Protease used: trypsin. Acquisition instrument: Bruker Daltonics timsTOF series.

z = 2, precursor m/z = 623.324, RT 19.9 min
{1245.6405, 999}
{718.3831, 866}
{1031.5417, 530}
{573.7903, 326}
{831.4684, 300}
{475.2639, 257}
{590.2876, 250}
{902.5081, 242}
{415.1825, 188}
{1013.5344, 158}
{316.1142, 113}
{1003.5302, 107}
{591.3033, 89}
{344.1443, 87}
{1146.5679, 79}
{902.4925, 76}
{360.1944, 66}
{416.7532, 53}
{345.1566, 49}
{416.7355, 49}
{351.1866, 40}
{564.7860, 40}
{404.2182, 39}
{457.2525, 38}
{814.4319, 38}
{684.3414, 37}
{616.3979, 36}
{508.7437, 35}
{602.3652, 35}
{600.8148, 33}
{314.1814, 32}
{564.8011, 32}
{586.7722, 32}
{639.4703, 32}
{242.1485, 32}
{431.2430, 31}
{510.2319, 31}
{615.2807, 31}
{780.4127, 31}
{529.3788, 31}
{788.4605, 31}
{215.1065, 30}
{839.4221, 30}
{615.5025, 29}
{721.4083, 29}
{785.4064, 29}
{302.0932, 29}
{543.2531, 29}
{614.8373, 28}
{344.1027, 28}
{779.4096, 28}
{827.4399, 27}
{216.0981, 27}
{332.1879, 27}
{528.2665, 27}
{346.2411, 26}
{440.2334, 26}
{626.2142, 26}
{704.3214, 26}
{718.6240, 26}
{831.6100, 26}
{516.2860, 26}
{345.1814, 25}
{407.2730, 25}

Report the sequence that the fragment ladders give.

Charge 2+ and m/z 623.324 put the neutral mass of the precursor at 1244.633 Da.

y series, C-terminal residue first, counted from water plus a proton (19.018):
y? 404.2182: +385.2004 = an open gap
y? 475.2639: +71.0457 = A
y? 590.2876: +115.0237 = D
y? 718.3831: +128.0955 = K
y? 831.4684: +113.0853 = L/I
y? 902.5081: +71.0397 = A
y? 1031.5417: +129.0336 = E
y? 1146.5679: +115.0262 = D
From the final y ion to the full peptide (MH+): 99.07 = V

The b series goes from the N-terminus, and its starting value is a proton (1.007):
b2 215.1065: +214.0992 = a gap that could be D + V
b3 344.1443: +129.0378 = E
b4 415.1825: +71.0382 = A
b5 528.2665: +113.0840 = L/I

These singly charged ions give only part of the sequence: VDEALKDA[gap 385.2004]. Each L may be isoleucine.

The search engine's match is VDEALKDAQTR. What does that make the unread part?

Gap 385.2004 -> QTR (385.207)
The whole peptide comes to 1244.636 Da, against 1244.633 measured.

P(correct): 99%
Interpreted peaks:
215.1065	b2
316.1142	internal-DEA
344.1443	b3
351.1866	y6-NH3^2
404.2182	y3
415.1825	b4
457.2525	y4-H2O
475.2639	y4
516.2860	y9^2
528.2665	b5
564.7860	y10-H2O^2
573.7903	y10^2
590.2876	y5
718.3831	y6
814.4319	y7-NH3
831.4684	y7
902.5081	y8
1013.5344	y9-H2O
1031.5417	y9
1146.5679	y10
1245.6405	precursor